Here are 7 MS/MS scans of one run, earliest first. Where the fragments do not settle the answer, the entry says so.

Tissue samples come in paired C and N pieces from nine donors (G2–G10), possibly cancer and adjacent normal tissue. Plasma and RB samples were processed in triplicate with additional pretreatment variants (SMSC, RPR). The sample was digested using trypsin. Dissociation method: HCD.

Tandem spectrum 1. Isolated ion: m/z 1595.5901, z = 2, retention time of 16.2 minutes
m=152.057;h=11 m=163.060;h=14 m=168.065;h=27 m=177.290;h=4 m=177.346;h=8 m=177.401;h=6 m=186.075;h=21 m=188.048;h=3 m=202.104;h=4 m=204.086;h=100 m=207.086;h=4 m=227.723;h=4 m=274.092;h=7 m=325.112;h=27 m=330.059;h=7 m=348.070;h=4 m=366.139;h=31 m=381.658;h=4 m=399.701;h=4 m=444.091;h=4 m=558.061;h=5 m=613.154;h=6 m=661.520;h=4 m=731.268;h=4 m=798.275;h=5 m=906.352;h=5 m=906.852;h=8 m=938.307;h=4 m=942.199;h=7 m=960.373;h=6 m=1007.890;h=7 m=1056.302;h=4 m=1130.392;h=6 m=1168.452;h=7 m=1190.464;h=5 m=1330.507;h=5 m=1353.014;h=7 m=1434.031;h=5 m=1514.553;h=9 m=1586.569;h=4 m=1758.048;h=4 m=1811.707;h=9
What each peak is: oxonium HexNAc-2H2O at 168.065; oxonium HexNAc-H2O at 186.075; oxonium HexNAc at 204.086; oxonium HexHexNAc at 366.139; y6 at 798.275; Y0^2 at 906.352; Y0^2+i at 906.852; Y1^2 at 1007.890; y9 at 1130.392; Y3^2 at 1190.464; y11 at 1330.507; Y0 at 1811.707
Proposed peptide: N(+1378.48)ETHSIC(+57.02)TAC(+57.02)DESC(+57.02)K
Reliability: 0.90
PTMs: an N-glycan of composition HexNAc2Hex6 on N1, carbamidomethylation on C7, carbamidomethylation on C10 and carbamidomethylation on C14
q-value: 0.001
Stretches of unproven order: N1-H4, S5-I6, C7-A9, C10-K15

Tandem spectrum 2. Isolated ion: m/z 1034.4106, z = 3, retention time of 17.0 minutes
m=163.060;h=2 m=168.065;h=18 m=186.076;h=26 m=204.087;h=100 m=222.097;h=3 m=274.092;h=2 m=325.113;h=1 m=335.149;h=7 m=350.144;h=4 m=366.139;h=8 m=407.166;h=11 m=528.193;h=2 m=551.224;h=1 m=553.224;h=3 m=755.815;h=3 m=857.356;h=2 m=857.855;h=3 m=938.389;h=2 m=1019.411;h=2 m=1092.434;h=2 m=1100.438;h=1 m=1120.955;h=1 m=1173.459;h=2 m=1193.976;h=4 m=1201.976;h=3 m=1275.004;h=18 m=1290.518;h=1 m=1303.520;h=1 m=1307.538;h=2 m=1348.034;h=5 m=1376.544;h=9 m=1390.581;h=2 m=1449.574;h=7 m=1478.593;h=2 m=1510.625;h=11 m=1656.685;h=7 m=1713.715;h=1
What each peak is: oxonium HexNAc-2H2O at 168.065; oxonium HexNAc-H2O at 186.076; oxonium HexNAc at 204.087; y2 at 335.149; oxonium HexHexNAc at 366.139; oxonium Hex2HexNAc at 528.193; y4 at 551.224; Y1^2 at 755.815; Y2^2 at 857.356; Y2^2+i at 857.855; Y3^2 at 938.389; Y4^2 at 1019.411; Y5^2 at 1100.438; Y0 at 1307.538; Y1 at 1510.625; Y1+Fuc at 1656.685; Y2 at 1713.715
Proposed peptide: SNSSMHITDC(+57.02)R with an N-glycan of about 1794 Da, composition not settled
Reliability: 0.90

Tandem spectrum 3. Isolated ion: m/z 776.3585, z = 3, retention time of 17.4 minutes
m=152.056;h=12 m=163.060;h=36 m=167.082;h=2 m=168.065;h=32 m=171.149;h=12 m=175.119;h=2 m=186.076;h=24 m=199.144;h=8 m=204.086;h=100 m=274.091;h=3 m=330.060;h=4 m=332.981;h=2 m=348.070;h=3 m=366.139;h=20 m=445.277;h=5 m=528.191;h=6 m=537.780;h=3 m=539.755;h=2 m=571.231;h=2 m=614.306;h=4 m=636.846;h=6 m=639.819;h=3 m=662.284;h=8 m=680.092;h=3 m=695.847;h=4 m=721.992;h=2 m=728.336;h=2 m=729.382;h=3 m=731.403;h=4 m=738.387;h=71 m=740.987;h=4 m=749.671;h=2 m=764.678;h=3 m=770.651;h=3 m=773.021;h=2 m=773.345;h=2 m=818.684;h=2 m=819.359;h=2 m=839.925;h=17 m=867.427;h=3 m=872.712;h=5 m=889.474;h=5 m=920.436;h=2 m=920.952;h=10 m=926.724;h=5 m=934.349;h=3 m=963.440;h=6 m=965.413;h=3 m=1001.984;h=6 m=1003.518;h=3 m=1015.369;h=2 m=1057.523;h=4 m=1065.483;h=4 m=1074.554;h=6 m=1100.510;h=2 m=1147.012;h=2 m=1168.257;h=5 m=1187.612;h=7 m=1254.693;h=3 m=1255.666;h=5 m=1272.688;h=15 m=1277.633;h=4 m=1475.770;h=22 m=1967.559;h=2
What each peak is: oxonium HexNAc-2H2O at 168.065; a2 at 171.149; oxonium HexNAc-H2O at 186.076; b2 at 199.144; oxonium HexNAc at 204.086; oxonium HexHexNAc at 366.139; y4 at 445.277; oxonium Hex2HexNAc at 528.191; y11^2 at 537.780; Y3^3 at 614.306; Y0^2 at 636.846; y7 at 731.403; Y1^2 at 738.387; Y2^2 at 839.925; b10-18 at 867.427; y9 at 889.474; Y3^2 at 920.952; Y4^2 at 1001.984; y10 at 1003.518; y11-17 at 1057.523; y11 at 1074.554; Y0 at 1272.688; Y1 at 1475.770
Proposed peptide: VVAN(+1054.37)GTGTQGQLK
Reliability: 0.90
PTMs: an N-glycan of composition HexNAc2Hex4 on N4
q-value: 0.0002
Stretches of unproven order: G5-T6, G7-Q9, G10-K13

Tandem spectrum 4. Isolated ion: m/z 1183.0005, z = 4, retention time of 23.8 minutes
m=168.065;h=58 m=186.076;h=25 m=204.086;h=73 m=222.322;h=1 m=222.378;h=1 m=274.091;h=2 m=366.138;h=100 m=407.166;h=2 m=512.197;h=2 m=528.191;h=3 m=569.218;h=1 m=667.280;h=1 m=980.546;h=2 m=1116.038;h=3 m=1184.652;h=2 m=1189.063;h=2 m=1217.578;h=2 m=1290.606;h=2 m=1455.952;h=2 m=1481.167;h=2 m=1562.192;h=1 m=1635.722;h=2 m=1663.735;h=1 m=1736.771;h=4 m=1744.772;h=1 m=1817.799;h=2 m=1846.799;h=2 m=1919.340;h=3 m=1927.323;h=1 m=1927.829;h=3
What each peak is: no ion series assigned
Proposed peptide: not identified

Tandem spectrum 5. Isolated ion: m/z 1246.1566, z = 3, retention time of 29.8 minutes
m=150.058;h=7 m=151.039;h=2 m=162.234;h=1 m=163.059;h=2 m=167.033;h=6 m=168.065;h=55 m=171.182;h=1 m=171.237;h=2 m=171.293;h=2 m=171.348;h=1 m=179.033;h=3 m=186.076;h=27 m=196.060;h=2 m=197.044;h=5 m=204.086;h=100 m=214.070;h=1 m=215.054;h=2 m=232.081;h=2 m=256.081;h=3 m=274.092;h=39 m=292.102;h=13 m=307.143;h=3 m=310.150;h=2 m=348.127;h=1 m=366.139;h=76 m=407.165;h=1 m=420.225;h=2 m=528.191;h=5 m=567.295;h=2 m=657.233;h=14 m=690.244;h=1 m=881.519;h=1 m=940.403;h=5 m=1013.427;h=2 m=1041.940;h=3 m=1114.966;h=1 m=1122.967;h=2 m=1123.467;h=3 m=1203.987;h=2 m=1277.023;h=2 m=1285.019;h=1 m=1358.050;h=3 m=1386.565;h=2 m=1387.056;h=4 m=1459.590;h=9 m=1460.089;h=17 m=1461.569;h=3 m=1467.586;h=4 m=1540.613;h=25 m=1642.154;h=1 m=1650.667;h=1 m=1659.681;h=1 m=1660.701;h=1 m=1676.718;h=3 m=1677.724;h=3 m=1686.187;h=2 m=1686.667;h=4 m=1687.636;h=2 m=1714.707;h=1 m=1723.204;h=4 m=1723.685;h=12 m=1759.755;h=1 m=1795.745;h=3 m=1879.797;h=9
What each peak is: oxonium HexNAc-2H2O at 168.065; oxonium HexNAc-H2O at 186.076; oxonium HexNAc at 204.086; oxonium NeuAc-H2O at 274.092; oxonium NeuAc at 292.102; y2 at 307.143; b3 at 310.150; b6-18^2 at 348.127; oxonium HexHexNAc at 366.139; y3 at 420.225; oxonium Hex2HexNAc at 528.191; y4 at 567.295; oxonium HexHexNAcNeuAc at 657.233; Y1^2 at 940.403; Y1+Fuc^2 at 1013.427; Y2^2 at 1041.940; Y2+Fuc^2 at 1114.966; Y3^2 at 1122.967; Y3^2+i at 1123.467; Y4^2 at 1203.987; Y5^2 at 1285.019; Y0 at 1676.718; Y0+i at 1677.724; Y1 at 1879.797
Proposed peptide: TAHC(+57.02)N(+2059.73)ESFYFLC(+57.02)K
Reliability: 0.90
PTMs: carbamidomethylation on C4, an N-glycan of composition HexNAc4Hex5Fuc1NeuAc1 on N5 and carbamidomethylation on C12
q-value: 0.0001
Stretches of unproven order: T1-H3, C4-Y9, C12-K13

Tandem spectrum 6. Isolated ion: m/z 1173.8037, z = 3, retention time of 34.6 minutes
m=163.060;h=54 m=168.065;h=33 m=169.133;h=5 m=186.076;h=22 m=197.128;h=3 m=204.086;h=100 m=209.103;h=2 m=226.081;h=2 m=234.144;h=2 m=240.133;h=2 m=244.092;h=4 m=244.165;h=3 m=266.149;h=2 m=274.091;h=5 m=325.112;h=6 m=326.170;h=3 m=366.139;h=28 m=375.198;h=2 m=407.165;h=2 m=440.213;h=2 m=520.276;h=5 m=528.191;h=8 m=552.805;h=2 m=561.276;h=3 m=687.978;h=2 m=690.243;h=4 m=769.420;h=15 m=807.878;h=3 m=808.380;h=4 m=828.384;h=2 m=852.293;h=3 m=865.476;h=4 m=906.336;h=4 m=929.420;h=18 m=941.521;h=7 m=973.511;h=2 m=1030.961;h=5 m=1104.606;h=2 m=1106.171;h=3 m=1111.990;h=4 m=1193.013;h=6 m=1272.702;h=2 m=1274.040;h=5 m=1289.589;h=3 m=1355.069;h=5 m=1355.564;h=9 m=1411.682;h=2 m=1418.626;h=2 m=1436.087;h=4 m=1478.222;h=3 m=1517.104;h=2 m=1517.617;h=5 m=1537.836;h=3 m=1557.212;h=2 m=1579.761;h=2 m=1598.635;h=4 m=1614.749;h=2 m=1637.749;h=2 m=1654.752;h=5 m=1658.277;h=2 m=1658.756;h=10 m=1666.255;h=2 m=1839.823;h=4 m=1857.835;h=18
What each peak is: oxonium HexNAc-2H2O at 168.065; int. PV-28 at 169.133; oxonium HexNAc-H2O at 186.076; int. PV at 197.128; oxonium HexNAc at 204.086; b2-18 at 226.081; y2 at 234.144; b2 at 244.092; int. PVE at 326.170; oxonium HexHexNAc at 366.139; b4 at 440.213; oxonium Hex2HexNAc at 528.191; Y1^2 at 929.420; Y2^2 at 1030.961; Y3^2 at 1111.990; Y4^2 at 1193.013; Y5^2 at 1274.040; y12 at 1411.682; Y0 at 1654.752; Y1 at 1857.835
Proposed peptide: ENPVEFDSLFNESK with an N-glycan of about 1865 Da, composition not settled
Reliability: 0.90

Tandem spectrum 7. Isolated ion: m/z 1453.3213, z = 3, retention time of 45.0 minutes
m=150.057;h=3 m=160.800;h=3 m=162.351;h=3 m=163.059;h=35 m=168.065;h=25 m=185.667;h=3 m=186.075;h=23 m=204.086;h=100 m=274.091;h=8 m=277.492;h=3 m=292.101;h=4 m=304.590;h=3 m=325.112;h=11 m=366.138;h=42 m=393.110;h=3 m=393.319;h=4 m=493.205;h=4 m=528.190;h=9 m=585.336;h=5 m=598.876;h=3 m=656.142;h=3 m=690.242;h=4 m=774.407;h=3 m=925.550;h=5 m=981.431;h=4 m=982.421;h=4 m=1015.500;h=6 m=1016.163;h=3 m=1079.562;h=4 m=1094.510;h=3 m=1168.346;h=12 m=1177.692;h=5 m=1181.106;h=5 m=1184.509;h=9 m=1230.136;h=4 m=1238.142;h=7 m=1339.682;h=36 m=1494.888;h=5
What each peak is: oxonium HexNAc-2H2O at 168.065; oxonium HexNAc-H2O at 186.075; oxonium HexNAc at 204.086; oxonium NeuAc-H2O at 274.091; oxonium NeuAc at 292.101; oxonium HexHexNAc at 366.138; y4 at 493.205; oxonium Hex2HexNAc at 528.190; b6 at 585.336; b9 at 925.550; y9 at 981.431; y21^2 at 1079.562; y10 at 1094.510; Y0^2 at 1238.142; Y1^2 at 1339.682; b15 at 1494.888
Proposed peptide: GLFPAVLNLASNALITTNATC(+57.02)GEK carrying about 1882 Da of N-glycan of unsettled composition, taking the precursor as the M+1 isotope peak
Reliability: 0.90